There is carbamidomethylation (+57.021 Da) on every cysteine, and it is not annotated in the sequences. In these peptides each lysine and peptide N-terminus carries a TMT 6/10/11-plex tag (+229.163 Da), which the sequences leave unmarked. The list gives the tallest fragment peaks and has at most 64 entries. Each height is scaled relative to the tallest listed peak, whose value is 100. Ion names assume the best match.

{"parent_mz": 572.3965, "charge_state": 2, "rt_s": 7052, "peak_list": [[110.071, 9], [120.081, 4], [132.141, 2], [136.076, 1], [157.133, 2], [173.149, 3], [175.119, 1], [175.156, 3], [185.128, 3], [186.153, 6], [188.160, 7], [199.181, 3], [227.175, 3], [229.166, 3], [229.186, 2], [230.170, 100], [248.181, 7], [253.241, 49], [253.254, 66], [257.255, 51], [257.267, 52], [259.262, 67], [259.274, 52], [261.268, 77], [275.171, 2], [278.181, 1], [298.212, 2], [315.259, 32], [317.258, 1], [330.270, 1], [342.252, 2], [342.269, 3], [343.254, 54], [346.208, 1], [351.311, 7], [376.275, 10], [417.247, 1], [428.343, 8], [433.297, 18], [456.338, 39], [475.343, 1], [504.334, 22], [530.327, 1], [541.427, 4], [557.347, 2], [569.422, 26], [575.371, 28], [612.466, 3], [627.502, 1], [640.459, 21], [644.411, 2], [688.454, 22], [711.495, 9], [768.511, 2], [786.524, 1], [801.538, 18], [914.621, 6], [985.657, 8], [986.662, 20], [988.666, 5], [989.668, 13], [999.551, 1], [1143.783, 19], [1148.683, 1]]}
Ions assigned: 230.17 [whole tag] | 298.21 [int(LLA)] | 315.26 [a1+] | 343.25 [b1+] | 376.28 [y1+] | 428.34 [a2+] | 433.30 [y2+] | 456.34 [b2+] | 504.33 [y3+] | 541.43 [a3+] | 569.42 [b3+] | 575.37 [y4+] | 612.47 [a4+] | 640.46 [b4+] | 688.45 [y5+] | 711.50 [b5+] | 768.51 [b6+] | 801.54 [y6+] | 1143.78 [precursor+]
Best candidate: LLLAAGK - 98%
Mods: only the fixed ones
Chemical formula: C48[13C]8H100N10[15N]2O12
Calculated monoisotopic mass: 1142.7793 Da
Precursor error: -0.7 ppm
Intensity explained: 44%
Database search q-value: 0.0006
Precursor neutral mass: 1142.778 Da

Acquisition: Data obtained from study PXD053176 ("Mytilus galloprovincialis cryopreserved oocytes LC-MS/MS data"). The sample under study is from Mytilus galloprovincialis. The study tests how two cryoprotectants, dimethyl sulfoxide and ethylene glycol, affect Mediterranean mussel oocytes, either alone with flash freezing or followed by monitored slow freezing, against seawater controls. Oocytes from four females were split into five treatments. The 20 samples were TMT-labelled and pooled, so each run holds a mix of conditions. The sample: material: oocytes; multiplexed conditions: seawater control, DMSO 1.5 M, ethylene glycol 1.5 M, each cryoprotectant with flash freezing or monitored slow freezing; fraction: 8. Digestion was done with trypsin. Measurements were performed with LTQ Orbitrap Elite as the instrument.